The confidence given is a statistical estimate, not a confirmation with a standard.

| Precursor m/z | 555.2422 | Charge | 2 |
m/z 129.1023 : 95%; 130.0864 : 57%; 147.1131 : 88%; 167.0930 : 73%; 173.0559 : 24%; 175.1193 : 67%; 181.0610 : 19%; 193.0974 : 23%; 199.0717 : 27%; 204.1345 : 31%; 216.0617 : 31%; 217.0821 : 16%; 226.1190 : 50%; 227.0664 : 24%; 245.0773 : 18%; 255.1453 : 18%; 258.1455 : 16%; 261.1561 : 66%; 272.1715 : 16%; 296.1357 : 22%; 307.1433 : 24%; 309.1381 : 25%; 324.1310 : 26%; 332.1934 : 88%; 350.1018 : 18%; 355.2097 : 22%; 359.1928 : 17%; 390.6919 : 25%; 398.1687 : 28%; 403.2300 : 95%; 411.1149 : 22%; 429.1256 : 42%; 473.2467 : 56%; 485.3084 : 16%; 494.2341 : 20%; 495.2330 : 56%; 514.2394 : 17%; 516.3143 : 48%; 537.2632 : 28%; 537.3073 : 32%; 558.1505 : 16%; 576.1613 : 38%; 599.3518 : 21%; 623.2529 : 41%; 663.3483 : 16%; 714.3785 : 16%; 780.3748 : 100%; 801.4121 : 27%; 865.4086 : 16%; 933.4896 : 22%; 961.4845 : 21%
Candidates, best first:
1) EDSDM[Oxidation]LAAGGK	firm, 99%
Modifications: oxidation on M5
Calculated mass: 1108.4707 Da
Error: -0.7 ppm
Matched intensity: 45%
Protein: Reticulon-4 (RTN4, Q9NQC3)
Location: 401-411
Precursor neutral mass: 1108.470 Da
Ions assigned:
y1-H2O	129.10
y1-NH3	130.09
y1	147.11
y2	204.13
a2	217.08
b2-H2O	227.07
b2	245.08
y3	261.16
y4	332.19
internal-SDM[Oxidation]	350.10
y5	403.23
b4-H2O	429.13
y6	516.31
b5-H2O	576.16
y7-CH4SO	599.35
y7	663.35
y8-CH4SO	714.38
y9-CH4SO	801.41
y9	865.41

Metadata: Sample from Homo sapiens. Sample details: clinical group: histologically normal; time: fetal; material: brain; extract: basic reversed-phase peptide fractionation; method: basic reversed-phase fractionation, LTQ Orbitrap Elite; fraction: 13. Proteolysis: trypsin. Frag. method: HCD.